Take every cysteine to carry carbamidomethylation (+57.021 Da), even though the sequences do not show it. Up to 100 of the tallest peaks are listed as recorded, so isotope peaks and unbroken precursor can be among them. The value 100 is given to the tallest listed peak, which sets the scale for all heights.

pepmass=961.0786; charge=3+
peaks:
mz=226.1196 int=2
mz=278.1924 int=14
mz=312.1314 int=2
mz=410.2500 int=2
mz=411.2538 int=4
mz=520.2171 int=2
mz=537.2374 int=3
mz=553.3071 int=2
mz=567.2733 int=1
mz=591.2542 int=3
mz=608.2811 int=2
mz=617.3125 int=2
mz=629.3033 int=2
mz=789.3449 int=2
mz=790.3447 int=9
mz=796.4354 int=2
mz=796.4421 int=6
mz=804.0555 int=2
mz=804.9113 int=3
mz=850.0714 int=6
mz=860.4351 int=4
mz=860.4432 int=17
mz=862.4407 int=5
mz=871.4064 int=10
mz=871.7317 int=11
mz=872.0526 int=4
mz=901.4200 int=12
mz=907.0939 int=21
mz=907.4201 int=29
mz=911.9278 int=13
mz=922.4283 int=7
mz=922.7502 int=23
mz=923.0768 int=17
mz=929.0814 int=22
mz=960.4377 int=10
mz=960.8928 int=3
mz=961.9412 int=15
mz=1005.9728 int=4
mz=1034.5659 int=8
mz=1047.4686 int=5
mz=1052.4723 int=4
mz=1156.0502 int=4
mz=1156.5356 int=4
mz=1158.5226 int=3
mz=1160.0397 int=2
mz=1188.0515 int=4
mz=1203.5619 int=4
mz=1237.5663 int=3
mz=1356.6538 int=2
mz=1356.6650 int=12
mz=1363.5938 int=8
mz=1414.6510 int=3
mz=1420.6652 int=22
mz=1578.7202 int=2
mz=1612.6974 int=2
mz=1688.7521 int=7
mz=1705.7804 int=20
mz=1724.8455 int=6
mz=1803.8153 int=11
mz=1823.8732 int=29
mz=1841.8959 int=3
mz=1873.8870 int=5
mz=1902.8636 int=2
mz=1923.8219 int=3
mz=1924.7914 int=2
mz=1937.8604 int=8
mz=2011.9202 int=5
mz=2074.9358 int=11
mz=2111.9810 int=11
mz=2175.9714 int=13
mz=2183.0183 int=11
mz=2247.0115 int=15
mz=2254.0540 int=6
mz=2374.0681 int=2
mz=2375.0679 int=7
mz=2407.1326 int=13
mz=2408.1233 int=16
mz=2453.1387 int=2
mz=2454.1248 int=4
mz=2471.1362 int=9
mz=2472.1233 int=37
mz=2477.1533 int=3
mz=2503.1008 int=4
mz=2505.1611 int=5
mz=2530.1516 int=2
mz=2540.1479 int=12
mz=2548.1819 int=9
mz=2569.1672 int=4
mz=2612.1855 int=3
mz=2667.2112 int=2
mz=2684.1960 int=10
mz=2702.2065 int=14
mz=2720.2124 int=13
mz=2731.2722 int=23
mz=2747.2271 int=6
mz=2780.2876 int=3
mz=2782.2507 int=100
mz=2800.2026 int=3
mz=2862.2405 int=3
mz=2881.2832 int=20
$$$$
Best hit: GNAS[Phospho]PGAATHDSLSDYGPQDSRPTPM[Oxidation]R
Estimated confidence: 0.90
Runners-up: nothing close
Chemical formula: C114H178N37O47PS
Precursor error: +0.2 ppm
Intensity explained: 27%
Bonds covered: 11 of 26
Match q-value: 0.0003
From protein: Transcription factor 20 (TCF20, Q9UGU0)
Protein positions: 963-989
Taxon: Homo sapiens
Measured neutral mass: 2880.214 Da
Peak identities: 617.3125 (y5) | 860.4432 (y7) | 629.3033 (y11^2) | 1420.6652 (y12) | 911.9278 (y16^2) | 1937.8604 (y17) | 2074.9358 (y18) | 2175.9714 (y19) | 2247.0115 (y20) | 2375.0679 (y22) | 1188.0515 (y22^2) | 2472.1233 (y23) | 553.3071 (y5-CH4SO) | 796.4421 (y7-CH4SO) | 1356.6650 (y12-CH4SO) | 2111.9810 (y19-CH4SO) | 2183.0183 (y20-CH4SO) | 2254.0540 (y21-CH4SO) | 2408.1233 (y23-CH4SO) | 2612.1855 (y25-H3PO4) | 312.1314 (b4-H3PO4) | 537.2374 (b7-H3PO4) | 608.2811 (b8-H3PO4) | 1363.5938 (b15-H3PO4) | 1923.8219 (b20-H3PO4) | 226.1196 (PGA internal)

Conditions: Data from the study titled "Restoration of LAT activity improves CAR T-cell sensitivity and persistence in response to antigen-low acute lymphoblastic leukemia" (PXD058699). The analysed material came from Homo sapiens. Protein cleavage by trypsin. Instrument: Q Exactive HF-X. Fragments with a clear isotope pattern were recalculated as singly charged ions.